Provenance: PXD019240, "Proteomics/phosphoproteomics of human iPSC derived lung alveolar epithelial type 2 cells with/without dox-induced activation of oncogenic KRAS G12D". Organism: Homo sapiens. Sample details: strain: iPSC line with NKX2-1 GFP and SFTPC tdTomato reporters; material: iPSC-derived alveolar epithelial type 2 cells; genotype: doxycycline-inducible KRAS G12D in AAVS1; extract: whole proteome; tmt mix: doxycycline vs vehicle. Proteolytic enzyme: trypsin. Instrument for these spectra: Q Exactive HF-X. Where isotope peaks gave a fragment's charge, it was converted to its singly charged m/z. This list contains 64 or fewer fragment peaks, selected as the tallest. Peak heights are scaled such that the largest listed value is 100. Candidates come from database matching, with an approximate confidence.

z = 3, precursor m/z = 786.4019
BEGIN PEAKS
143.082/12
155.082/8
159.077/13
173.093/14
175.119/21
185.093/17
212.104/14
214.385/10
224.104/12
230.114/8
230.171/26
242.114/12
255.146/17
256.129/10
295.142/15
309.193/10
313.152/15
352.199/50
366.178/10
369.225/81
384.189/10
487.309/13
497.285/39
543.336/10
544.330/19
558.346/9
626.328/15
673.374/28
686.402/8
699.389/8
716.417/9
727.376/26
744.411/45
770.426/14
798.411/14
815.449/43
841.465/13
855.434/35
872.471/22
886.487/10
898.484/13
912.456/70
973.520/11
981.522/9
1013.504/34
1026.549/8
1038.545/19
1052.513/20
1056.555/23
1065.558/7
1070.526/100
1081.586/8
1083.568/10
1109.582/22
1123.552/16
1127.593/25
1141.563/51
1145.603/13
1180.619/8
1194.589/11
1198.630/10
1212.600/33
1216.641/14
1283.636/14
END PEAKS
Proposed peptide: GEK[+229.1629]EAAGTTAAAGTGGATEQPPR, firm, 99%
Modified residues: a TMT 6/10/11-plex tag on K3; Calculated mass: 2356.1822 Da; Share of listed intensity explained: 78%; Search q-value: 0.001; Protein match: U4/U6.U5 tri-snRNP-associated protein 1 (SART1, O43290); Location: 9-31; Species: Homo sapiens; Residues whose order the peaks leave open: G1-K3
Peak annotations: 143.082 = int AA, 155.082 = int TA-H2O, 159.077 = a2+, 173.093 = int TA, 175.119 = y1+, 212.104 = int AGT-H2O, 230.114 = int AGT, 230.171 = cleaved tag, 255.146 = y2-NH3+, 352.199 = y3-NH3+, 369.225 = y3+, 487.309 = int EK[+229.1629], 497.285 = y4+, 544.330 = b3+, 558.346 = int K[+229.1629]EA, 626.328 = y5+, 673.374 = b4+, 716.417 = a5+, 727.376 = y6+, 744.411 = b5+, 798.411 = y7+, 815.449 = b6+, 855.434 = y8+, 872.471 = b7+, 912.456 = y9+, 973.520 = b8+, 1013.504 = y10+, 1052.513 = y11-H2O+, 1056.555 = b9-H2O+, 1070.526 = y11+, 1123.552 = y12-H2O+, 1127.593 = b10-H2O+, 1141.563 = y12+, 1145.603 = b10+, 1194.589 = y13-H2O+, 1198.630 = b11-H2O+, 1212.600 = y13+, 1216.641 = b11+, 1283.636 = y14+